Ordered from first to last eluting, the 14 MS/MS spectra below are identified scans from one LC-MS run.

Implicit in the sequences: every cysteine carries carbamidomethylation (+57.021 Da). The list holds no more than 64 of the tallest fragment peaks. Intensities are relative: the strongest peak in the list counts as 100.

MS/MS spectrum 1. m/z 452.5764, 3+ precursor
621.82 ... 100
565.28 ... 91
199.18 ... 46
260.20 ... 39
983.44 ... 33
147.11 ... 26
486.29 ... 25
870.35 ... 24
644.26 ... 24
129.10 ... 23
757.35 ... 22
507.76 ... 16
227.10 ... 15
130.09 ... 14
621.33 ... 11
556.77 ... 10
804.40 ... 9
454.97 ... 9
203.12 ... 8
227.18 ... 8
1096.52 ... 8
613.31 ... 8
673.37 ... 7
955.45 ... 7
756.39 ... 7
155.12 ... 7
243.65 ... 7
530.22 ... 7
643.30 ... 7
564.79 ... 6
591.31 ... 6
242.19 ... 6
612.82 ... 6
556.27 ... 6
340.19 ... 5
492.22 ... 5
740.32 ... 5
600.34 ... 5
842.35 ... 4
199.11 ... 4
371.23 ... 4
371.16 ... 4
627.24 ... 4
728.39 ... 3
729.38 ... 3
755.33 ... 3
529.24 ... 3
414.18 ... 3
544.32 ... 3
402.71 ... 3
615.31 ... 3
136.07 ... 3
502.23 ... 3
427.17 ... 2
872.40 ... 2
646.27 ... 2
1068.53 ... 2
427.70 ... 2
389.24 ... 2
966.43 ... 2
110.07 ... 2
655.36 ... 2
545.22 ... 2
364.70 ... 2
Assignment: LLDREENPQ[Deamidated]LK
Chance of being right: 0.99
Peak identities:
- y1-H2O, 129.10
- y1-NH3, 130.09
- y1, 147.11
- int PQ[Deamidated]-CO, 199.11
- a2, 199.18
- int PQ[Deamidated], 227.10
- b2, 227.18
- y2-H2O, 242.19
- y4^2, 243.65
- y2, 260.20
- int PQ[Deamidated]L, 340.19
- y3-H2O, 371.23
- y3, 389.24
- y4, 486.29
- y8^2, 507.76
- int REEN, 529.24
- int DREE, 530.22
- y9-H2O^2, 556.27
- y9-NH3^2, 556.77
- y9^2, 565.28
- y5, 600.34
- y10-H2O^2, 612.82
- y10-NH3^2, 613.31
- y10^2, 621.82
- a6, 728.39
- y6, 729.38
- b6, 756.39
- a9, 1068.53
- b9, 1096.52

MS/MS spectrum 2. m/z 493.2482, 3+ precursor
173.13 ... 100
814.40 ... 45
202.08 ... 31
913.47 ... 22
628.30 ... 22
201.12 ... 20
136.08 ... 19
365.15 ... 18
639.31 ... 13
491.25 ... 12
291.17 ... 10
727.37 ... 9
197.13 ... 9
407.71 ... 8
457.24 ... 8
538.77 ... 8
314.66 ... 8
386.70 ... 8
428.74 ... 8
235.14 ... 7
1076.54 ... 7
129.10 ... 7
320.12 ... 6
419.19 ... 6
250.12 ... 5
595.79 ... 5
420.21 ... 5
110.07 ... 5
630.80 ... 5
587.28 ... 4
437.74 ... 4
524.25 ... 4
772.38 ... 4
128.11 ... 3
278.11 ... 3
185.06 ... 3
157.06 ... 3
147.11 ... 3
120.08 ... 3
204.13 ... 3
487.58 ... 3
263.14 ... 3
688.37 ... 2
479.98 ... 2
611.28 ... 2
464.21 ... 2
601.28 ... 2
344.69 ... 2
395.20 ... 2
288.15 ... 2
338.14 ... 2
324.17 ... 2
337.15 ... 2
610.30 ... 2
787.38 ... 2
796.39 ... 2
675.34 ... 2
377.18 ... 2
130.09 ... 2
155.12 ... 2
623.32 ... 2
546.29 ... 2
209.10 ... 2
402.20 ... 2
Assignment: [Carbamyl]-ALSSYVSVHAESGK
Chance of being right: 0.99
Peak identities:
- immonium H, 110.07
- y1-H2O, 129.10
- y1-NH3, 130.09
- immonium Y, 136.08
- y1, 147.11
- y2, 204.13
- int LSS, 288.15
- y3, 291.17
- y6^2, 314.66
- int SVH, 324.17
- int HAE, 338.14
- int SVHA, 395.20
- b4, 402.20
- y8^2, 407.71
- y4, 420.21
- y9^2, 457.24
- y5, 491.25
- y10^2, 538.77
- y6-H2O, 610.30
- y6-NH3, 611.28
- y6, 628.30
- y7, 727.37
- y8-H2O, 796.39
- y8, 814.40
- y9, 913.47
- y10, 1076.54

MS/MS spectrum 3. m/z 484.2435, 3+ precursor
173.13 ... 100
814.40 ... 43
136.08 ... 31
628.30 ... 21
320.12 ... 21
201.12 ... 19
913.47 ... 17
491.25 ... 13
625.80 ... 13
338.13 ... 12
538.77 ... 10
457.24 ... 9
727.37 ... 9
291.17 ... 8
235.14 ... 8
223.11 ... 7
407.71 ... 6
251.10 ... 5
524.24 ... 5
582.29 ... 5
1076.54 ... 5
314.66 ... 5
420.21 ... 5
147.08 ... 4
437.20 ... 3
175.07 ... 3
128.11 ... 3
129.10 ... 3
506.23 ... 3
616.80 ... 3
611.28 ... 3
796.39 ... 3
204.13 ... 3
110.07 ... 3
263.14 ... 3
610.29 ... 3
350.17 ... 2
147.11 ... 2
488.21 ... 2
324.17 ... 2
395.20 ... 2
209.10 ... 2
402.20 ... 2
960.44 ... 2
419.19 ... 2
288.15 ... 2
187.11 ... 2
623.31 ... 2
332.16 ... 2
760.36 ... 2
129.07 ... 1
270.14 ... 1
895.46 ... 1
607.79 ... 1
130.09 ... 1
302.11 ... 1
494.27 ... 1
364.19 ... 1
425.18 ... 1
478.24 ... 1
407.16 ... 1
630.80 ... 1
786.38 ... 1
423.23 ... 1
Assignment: SLSSYVSVHAESGK
Chance of being right: 0.99
Peak identities:
- immonium H, 110.07
- y1-H2O, 129.10
- y1-NH3, 130.09
- immonium Y, 136.08
- int SS-CO, 147.08
- y1, 147.11
- a2, 173.13
- int SS, 175.07
- y2-NH3, 187.11
- b2, 201.12
- y2, 204.13
- int HA, 209.10
- int SY-CO, 223.11
- int YV-CO, 235.14
- int SY, 251.10
- int YV, 263.14
- b3-H2O, 270.14
- b3, 288.15
- y3, 291.17
- y6^2, 314.66
- int SSY-H2O, 320.12
- int SVH, 324.17
- int SYV-H2O, 332.16
- int SSY, 338.13
- int SYV, 350.17
- y7^2, 364.19
- int SVHA, 395.20
- y4-H2O, 402.20
- y8^2, 407.71
- y4, 420.21
- int VSVH, 423.23
- int HAES, 425.18
- int SSYV, 437.20
- y9^2, 457.24
- prec-H2O^3, 478.24
- y5, 491.25
- y10^2, 538.77
- y11^2, 582.29
- y6-H2O, 610.29
- y6-NH3, 611.28
- y12-H2O^2, 616.80
- y12^2, 625.80
- y6, 628.30
- y7, 727.37
- y8-H2O, 796.39
- y8, 814.40
- y9-H2O, 895.46
- y9, 913.47
- y10, 1076.54

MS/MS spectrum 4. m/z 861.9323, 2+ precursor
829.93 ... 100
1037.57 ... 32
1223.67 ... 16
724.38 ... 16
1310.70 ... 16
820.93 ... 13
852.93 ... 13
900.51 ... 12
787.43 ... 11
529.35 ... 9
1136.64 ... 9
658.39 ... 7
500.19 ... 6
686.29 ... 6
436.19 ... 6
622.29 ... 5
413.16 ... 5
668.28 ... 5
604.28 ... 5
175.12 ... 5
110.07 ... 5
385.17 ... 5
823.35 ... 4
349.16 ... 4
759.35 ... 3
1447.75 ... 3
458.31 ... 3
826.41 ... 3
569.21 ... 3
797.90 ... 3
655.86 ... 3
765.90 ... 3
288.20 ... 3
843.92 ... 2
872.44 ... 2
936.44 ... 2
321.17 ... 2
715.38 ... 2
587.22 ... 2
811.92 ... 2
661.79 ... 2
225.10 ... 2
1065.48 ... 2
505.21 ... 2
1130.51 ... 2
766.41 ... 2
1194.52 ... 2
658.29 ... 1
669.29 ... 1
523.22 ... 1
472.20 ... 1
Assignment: AGM[Oxidation]HSSVHLEEAGILR
Chance of being right: 0.99
Peak identities:
- immonium H, 110.07
- y1, 175.12
- int HS, 225.10
- y2, 288.20
- b4-CH4SO, 349.16
- a4, 385.17
- b4, 413.16
- b5-CH4SO, 436.19
- y4, 458.31
- a5, 472.20
- b5, 500.19
- b6-CH4SO, 523.22
- y5, 529.35
- b6-H2O, 569.21
- b6, 587.22
- b7-CH4SO, 622.29
- y12^2, 655.86
- a7, 658.29
- y6, 658.39
- b13^2, 661.79
- b7-H2O, 668.28
- b7, 686.29
- y13-H2O^2, 715.38
- y13^2, 724.38
- y14-CH4SO^2, 765.90
- y7, 787.43
- y14^2, 797.90
- b8, 823.35
- y15^2, 826.41
- prec-CH4SO^2, 829.93
- prec-H2O^2, 852.93
- b9-CH4SO, 872.44
- y8, 900.51
- b9, 936.44
- y9, 1037.57
- b10, 1065.48
- y10, 1136.64
- b11, 1194.52
- y11, 1223.67
- y12, 1310.70
- y13, 1447.75

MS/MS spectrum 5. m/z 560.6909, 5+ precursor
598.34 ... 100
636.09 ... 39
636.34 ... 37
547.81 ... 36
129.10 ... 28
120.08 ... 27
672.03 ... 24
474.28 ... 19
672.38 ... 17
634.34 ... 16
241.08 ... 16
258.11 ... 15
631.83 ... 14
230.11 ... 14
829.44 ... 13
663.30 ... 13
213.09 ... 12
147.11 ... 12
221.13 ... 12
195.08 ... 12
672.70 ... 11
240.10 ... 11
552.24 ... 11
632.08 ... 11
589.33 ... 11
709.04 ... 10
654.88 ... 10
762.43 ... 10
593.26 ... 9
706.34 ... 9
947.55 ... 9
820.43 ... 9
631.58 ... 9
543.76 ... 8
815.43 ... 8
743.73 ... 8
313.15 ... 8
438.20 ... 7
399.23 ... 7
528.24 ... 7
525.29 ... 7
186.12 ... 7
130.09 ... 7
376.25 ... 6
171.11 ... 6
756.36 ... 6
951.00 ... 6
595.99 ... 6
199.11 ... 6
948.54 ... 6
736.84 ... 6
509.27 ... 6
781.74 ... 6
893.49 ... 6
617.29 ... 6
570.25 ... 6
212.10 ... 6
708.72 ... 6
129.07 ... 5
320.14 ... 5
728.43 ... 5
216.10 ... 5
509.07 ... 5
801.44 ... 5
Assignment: QEPTNSQIDKSDFITFGKKEETKK isolated at M+1
Chance of being right: 0.90
Peak identities:
- immonium F, 120.08
- y1-H2O, 129.10
- y1-NH3, 130.09
- y1, 147.11
- int PT-CO, 171.11
- int GK, 186.12
- int PT, 199.11
- int TN, 216.10
- a2, 230.11
- b2-H2O, 240.10
- b2-NH3, 241.08
- b2, 258.11
- int PTN, 313.15
- y3, 376.25
- y10^3, 399.23
- b4-H2O, 438.20
- y8^2, 474.28
- y22^5, 509.07
- y22^5 iso1, 509.27
- int PTNSQ, 528.24
- y9^2, 547.81
- b5-H2O, 552.24
- b5, 570.25
- y10-H2O^2, 589.33
- y15^3, 595.99
- y10^2, 598.34
- y5, 634.34
- y11^2, 654.88
- b12-H2O^2, 663.30
- y17^3, 672.03
- b13-H2O^2, 736.84
- y19^3, 743.73
- y6, 762.43
- y20^3, 781.74
- y21^3, 815.43
- y14^2, 829.44
- y15^2, 893.49
- y8, 947.55
- y16^2, 951.00

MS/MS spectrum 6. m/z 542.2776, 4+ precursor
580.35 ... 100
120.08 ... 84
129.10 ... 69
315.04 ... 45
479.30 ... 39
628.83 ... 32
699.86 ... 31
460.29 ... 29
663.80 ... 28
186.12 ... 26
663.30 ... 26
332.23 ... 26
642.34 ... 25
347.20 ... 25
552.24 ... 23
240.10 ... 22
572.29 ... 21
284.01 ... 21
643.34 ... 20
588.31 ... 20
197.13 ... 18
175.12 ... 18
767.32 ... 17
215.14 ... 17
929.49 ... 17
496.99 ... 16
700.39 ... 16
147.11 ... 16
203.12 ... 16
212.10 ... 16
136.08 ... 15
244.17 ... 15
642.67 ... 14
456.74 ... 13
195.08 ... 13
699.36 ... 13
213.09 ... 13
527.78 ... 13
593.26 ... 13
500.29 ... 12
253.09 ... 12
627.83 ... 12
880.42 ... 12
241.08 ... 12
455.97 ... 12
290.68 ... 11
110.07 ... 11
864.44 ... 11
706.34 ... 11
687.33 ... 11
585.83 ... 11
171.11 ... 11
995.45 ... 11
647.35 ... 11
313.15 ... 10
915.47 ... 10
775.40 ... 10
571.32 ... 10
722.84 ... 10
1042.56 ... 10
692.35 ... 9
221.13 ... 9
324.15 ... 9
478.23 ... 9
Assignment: [Gln->pyro-Glu]-QEPTNSQIDKSDFITFGKK
Chance of being right: 0.90
Peak identities:
- immonium F, 120.08
- y1-H2O, 129.10
- y1, 147.11
- a2, 213.09
- b2, 241.08
- y5^2, 290.68
- int PTN, 313.15
- y3, 332.23
- int KSDF, 478.23
- y4, 479.30
- y5, 580.35
- y10^2, 585.83
- y17^3, 642.67
- y11^2, 643.34
- b12^2, 663.80
- y15^2, 864.44
- y9, 1042.56

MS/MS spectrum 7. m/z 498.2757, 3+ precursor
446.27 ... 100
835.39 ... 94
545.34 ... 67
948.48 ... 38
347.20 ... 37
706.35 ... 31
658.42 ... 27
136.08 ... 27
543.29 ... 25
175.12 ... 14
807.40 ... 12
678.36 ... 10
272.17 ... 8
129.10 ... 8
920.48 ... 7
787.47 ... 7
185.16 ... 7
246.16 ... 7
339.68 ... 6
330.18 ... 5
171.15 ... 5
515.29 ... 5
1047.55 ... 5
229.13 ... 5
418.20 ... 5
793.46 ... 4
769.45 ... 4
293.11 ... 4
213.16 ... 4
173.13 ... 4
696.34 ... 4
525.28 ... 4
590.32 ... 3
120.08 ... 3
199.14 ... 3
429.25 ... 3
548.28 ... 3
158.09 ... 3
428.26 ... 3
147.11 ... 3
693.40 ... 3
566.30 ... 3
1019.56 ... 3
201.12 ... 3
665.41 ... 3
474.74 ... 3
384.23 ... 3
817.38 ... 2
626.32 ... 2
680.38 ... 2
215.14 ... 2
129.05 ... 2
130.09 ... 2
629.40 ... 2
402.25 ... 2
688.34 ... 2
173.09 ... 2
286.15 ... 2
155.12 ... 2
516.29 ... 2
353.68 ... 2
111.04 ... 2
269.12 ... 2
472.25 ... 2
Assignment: ERVSAYELVVTAR
Chance of being right: 0.99
Peak identities:
- immonium Y, 136.08
- y1-NH3, 158.09
- int VV-CO, 171.15
- int TA, 173.09
- int VT-CO, 173.13
- y1, 175.12
- int LV-CO, 185.16
- int VV, 199.14
- int VT, 201.12
- int LV, 213.16
- y2-NH3, 229.13
- y2, 246.16
- b2-NH3, 269.12
- b2, 286.15
- int YE, 293.11
- y3-NH3, 330.18
- y3, 347.20
- b6^2, 353.68
- b7^2, 418.20
- y4-H2O, 428.26
- y4-NH3, 429.25
- y4, 446.27
- b4, 472.25
- b8^2, 474.74
- a5, 515.29
- b5-H2O, 525.28
- b5, 543.29
- y5, 545.34
- y6, 658.42
- a6, 678.36
- b6-H2O, 688.34
- b6, 706.35
- y7, 787.47
- a7, 807.40
- b7-H2O, 817.38
- b7, 835.39
- a8, 920.48
- b8, 948.48
- a9, 1019.56
- b9, 1047.55

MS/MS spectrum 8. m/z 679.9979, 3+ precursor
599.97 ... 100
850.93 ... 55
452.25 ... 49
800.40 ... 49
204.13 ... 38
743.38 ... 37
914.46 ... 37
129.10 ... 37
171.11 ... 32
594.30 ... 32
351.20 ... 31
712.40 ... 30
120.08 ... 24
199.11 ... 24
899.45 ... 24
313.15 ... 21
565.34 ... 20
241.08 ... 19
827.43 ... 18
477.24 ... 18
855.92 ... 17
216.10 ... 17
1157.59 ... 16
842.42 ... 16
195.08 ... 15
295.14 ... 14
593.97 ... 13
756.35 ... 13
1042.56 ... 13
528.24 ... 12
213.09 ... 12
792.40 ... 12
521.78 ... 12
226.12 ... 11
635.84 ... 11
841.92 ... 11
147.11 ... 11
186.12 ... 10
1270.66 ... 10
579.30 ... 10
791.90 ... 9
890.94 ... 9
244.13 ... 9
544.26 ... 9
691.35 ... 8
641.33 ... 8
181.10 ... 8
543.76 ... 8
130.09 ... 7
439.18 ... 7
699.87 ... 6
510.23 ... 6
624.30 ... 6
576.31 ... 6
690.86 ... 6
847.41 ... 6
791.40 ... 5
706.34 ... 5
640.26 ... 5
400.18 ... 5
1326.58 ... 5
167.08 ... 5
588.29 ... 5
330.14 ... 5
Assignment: [Gln->pyro-Glu]-QEPTNSQIDKSDFITFGK
Chance of being right: 0.99
Peak identities:
- immonium F, 120.08
- y1-H2O, 129.10
- y1-NH3, 130.09
- y1, 147.11
- int PT-CO, 171.11
- int PT-H2O, 181.10
- y2-H2O, 186.12
- int PT, 199.11
- y2, 204.13
- a2, 213.09
- int TN, 216.10
- b2, 241.08
- int DK, 244.13
- int PTN-H2O, 295.14
- int PTN, 313.15
- int NSQ, 330.14
- y3, 351.20
- int PTNS, 400.18
- b4, 439.18
- y4, 452.25
- y9^2, 521.78
- int PTNSQ, 528.24
- y5, 565.34
- y10^2, 579.30
- y16^3, 599.97
- y11^2, 635.84
- b6, 640.26
- y12-H2O^2, 690.86
- y12-NH3^2, 691.35
- y12^2, 699.87
- y6, 712.40
- y13^2, 743.38
- y14-H2O^2, 791.40
- y14-NH3^2, 791.90
- y14-NH3^2 iso1, 792.40
- y14^2, 800.40
- y7, 827.43
- y15-H2O^2, 841.92
- y15-NH3^2, 842.42
- y15^2, 850.93
- y16-NH3^2, 890.94
- y16^2, 899.45
- y8, 914.46
- y9, 1042.56
- y10, 1157.59
- y11, 1270.66
- b12, 1326.58

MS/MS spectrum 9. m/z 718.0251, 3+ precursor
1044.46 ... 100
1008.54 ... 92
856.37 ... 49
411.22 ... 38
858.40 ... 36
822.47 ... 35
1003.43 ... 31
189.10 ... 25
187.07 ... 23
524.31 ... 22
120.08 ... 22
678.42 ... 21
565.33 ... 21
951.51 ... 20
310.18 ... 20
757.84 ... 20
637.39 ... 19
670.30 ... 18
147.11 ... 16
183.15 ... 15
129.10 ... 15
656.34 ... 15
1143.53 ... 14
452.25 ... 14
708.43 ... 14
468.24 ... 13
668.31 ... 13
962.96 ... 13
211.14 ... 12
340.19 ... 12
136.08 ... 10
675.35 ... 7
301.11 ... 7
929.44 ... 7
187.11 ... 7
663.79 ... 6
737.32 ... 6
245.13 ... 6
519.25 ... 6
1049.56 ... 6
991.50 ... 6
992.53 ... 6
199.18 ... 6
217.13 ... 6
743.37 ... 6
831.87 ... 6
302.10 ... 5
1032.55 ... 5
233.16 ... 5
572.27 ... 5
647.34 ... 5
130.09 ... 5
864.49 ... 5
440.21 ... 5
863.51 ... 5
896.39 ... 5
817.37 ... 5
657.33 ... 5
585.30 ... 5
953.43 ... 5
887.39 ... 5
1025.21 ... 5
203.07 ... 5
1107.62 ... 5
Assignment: [Acetyl]-FPLEGASDADVGENALLTYK
Chance of being right: 0.90
Peak identities:
- immonium F, 120.08
- y1-H2O, 129.10
- y1-NH3, 130.09
- immonium Y, 136.08
- y1, 147.11
- int GEN, 301.11
- int DAD, 302.10
- y2, 310.18
- int PLE, 340.19
- y3, 411.22
- int PLEGA, 468.24
- y4, 524.31
- y5, 637.39
- y12^2, 647.34
- b6, 657.33
- y6, 708.43
- y7, 822.47
- y8, 951.51
- y9-NH3, 991.50
- y9, 1008.54

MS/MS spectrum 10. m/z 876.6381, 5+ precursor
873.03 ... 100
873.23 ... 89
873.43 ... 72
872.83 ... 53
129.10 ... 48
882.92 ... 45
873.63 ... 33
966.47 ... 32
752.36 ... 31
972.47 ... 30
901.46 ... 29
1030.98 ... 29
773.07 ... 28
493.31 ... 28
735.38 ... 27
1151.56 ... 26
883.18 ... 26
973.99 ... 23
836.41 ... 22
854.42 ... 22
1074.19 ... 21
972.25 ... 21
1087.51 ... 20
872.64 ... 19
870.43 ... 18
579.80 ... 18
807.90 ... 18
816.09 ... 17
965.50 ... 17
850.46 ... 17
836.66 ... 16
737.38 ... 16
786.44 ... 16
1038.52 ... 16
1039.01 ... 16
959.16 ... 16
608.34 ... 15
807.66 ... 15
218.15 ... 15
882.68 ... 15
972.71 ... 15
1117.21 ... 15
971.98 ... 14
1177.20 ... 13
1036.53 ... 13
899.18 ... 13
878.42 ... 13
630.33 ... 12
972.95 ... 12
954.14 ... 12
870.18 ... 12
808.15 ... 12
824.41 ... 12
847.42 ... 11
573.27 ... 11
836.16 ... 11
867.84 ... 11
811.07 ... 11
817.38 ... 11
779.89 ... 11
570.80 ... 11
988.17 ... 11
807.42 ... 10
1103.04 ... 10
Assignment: LGGKLSSEDKETM[Oxidation]EKAVEEKIEWLESHQDADIEDFKAK
Chance of being right: 0.90
Peak identities:
- y1-H2O, 129.10
- y2, 218.15
- y4, 493.31
- y5, 608.34
- y6, 737.38
- y13^2, 752.36
- y20^3, 811.07
- y7, 850.46
- b9-NH3, 870.43
- prec-H2O^5, 873.03
- prec-NH3^5, 873.23
- y15^2, 873.43
- b17-H2O^2, 901.46
- y8, 965.50
- y16^2, 966.47
- y17^2, 1030.98
- y9, 1036.53
- y18^2, 1087.51
- y10, 1151.56

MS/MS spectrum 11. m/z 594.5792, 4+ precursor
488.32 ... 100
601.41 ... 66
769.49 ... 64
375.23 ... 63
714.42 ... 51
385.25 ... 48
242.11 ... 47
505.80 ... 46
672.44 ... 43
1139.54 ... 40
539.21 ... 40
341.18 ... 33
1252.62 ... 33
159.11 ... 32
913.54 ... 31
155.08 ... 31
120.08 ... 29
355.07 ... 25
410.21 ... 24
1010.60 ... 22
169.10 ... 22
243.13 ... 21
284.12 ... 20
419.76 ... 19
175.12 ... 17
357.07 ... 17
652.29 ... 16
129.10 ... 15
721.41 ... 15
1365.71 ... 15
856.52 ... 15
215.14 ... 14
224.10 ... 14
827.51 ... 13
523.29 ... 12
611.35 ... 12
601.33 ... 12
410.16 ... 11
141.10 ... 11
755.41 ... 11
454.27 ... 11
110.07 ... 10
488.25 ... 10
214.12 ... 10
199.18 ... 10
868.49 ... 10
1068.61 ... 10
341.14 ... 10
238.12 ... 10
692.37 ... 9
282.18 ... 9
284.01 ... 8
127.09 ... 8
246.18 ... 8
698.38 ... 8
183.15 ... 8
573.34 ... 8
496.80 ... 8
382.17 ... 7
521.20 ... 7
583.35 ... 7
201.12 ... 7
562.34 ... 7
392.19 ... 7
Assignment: [Gln->pyro-Glu]-QSGPGELPDKFIIPGSPAIISIR
Chance of being right: 0.99
Peak identities:
- immonium F, 120.08
- int GP-CO, 127.09
- int PA-CO, 141.10
- int GP, 155.08
- int PA, 169.10
- y1, 175.12
- int IS, 201.12
- int EL-CO, 215.14
- int SGP-H2O, 224.10
- int SGP, 242.11
- int EL, 243.13
- int PAI, 282.18
- int PGE, 284.12
- int GPGE, 341.14
- int PDK, 341.18
- y3, 375.23
- a5, 382.17
- y7^2, 385.25
- b5, 410.16
- y8-H2O^2, 419.76
- int PDKF, 488.25
- y4, 488.32
- y10-H2O^2, 496.80
- y10^2, 505.80
- b6-H2O, 521.20
- int PGSPAI, 523.29
- b6, 539.21
- y11^2, 562.34
- y5, 601.41
- b7, 652.29
- y6, 672.44
- int PDKFII, 714.42
- y7, 769.49
- y8, 856.52
- y9, 913.54
- y10, 1010.60
- b11, 1139.54
- b12, 1252.62
- b13, 1365.71

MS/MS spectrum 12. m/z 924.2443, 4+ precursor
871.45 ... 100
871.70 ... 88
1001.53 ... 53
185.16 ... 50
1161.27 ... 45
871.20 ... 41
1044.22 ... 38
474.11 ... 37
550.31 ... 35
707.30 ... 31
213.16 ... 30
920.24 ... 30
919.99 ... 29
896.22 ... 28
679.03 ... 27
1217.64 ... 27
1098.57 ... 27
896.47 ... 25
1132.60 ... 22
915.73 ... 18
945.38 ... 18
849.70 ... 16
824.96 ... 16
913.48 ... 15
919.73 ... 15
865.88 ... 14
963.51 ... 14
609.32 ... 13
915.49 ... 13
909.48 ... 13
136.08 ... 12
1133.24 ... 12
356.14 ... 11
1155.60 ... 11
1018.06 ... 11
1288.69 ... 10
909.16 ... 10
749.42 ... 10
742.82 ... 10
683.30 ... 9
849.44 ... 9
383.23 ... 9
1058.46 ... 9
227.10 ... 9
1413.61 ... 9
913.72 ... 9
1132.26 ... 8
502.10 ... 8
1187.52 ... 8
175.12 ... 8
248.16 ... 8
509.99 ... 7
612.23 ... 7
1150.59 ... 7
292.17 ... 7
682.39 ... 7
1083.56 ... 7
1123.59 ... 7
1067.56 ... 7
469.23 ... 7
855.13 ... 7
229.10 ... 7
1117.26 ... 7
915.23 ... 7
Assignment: LVSTYKNYYSLVLDSALDRERVSAYELVVTAR
Chance of being right: 0.90
Peak identities:
- immonium Y, 136.08
- y1, 175.12
- a2, 185.16
- b2, 213.16
- b4-H2O, 383.23
- y14^3, 550.31
- y18^3, 679.03
- y12^2, 682.39
- y14^2, 824.96
- y29^4, 849.44
- y29^4 iso1, 849.70
- y30^4, 871.20
- y30^4 iso1, 871.45
- y30^4 iso2, 871.70
- y24^3, 909.16
- b16^2, 909.48
- b24^3, 915.49
- prec-H2O^4, 919.73
- prec-NH3^4, 919.99
- prec-NH3^4 iso1, 920.24
- y25^3, 963.51
- y26^3, 1001.53
- y18^2, 1018.06
- y27^3, 1044.22
- b28^3, 1083.56
- y28^3, 1098.57
- y20-NH3^2, 1123.59
- y29^3, 1132.26
- y29^3 iso1, 1132.60
- y30^3, 1161.27

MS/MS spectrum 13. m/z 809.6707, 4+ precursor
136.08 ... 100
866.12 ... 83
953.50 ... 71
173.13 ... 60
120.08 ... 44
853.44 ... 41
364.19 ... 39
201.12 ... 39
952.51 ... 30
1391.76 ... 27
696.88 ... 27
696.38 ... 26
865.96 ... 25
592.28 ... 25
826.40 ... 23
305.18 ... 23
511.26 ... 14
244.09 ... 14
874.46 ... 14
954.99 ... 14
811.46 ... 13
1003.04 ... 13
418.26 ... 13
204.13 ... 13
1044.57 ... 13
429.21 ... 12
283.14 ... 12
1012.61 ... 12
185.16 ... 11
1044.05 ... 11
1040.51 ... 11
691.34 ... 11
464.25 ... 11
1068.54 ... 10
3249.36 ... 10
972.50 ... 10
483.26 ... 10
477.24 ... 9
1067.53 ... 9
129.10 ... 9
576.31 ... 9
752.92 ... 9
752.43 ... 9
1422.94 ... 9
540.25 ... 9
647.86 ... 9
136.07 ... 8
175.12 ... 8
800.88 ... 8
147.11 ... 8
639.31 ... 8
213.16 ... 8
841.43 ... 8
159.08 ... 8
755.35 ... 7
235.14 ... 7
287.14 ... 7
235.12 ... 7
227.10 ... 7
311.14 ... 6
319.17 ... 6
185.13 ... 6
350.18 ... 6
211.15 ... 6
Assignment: SIYFQPPSFYVSAQDLPHIENGGVAVLTGK isolated at M+1
Chance of being right: 0.90
Peak identities:
- immonium F, 120.08
- y1-H2O, 129.10
- immonium Y, 136.08
- y1, 147.11
- int SA, 159.08
- a2, 173.13
- int VL-CO, 185.16
- b2, 201.12
- y2, 204.13
- int LP, 211.15
- int VL, 213.16
- int QD, 244.09
- int YF-CO, 283.14
- int SAQ, 287.14
- y3, 305.18
- int YF, 311.14
- b3, 364.19
- y4, 418.26
- int PHIE, 477.24
- a4, 483.26
- b4, 511.26
- b5, 639.31
- y13^2, 647.86
- int PPSFYV, 691.34
- y14^2, 696.38
- y14^2 iso1, 696.88
- y17-NH3^2, 865.96
- y25^3, 866.12
- y19^2, 953.50
- y20^2, 1003.04
- y11, 1044.57
- b9, 1067.53
- b9 iso1, 1068.54
- y14, 1391.76

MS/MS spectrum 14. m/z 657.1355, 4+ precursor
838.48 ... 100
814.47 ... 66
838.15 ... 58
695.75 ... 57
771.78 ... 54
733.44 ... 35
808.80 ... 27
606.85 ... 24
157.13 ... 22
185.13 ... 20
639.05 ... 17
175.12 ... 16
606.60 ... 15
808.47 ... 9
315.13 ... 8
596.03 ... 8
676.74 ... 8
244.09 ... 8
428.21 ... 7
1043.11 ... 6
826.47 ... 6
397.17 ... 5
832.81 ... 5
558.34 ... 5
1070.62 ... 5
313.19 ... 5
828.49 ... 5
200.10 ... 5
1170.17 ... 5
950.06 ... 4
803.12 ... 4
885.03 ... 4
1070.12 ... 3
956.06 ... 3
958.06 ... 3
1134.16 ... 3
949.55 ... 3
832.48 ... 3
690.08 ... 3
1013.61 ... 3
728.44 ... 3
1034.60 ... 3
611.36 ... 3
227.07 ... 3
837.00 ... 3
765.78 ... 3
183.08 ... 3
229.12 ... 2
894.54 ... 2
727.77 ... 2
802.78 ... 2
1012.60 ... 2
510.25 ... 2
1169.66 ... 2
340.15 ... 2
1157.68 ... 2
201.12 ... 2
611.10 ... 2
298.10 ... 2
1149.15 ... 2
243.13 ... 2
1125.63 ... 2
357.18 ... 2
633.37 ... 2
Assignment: IAQDLGLELAELVQRLFRVASKR
Chance of being right: 0.90
Peak identities:
- a2, 157.13
- y1, 175.12
- b2, 185.13
- int AQ, 200.10
- int DL-CO, 201.12
- int DL, 229.12
- int LE, 243.13
- int QD, 244.09
- b3, 313.19
- int AQD, 315.13
- int QDL, 357.18
- b4, 428.21
- y14^3, 558.34
- y15^3, 596.03
- y21^4, 611.10
- y21^4 iso1, 611.36
- y16^3, 639.05
- y17^3, 676.74
- y18^3, 695.75
- y12-NH3^2, 728.44
- y19^3, 733.44
- y20^3, 771.78
- y21^3, 814.47
- y14-NH3^2, 828.49
- y14^2, 837.00
- y22^3, 838.15
- y22^3 iso1, 838.48
- y15-NH3^2, 885.03
- y16-NH3^2, 949.55
- y16^2, 958.06
- y18-NH3^2, 1034.60
- y18^2, 1043.11

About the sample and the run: Organism(s): Homo sapiens. For digestion, trypsin was used. Fragmentation by HCD.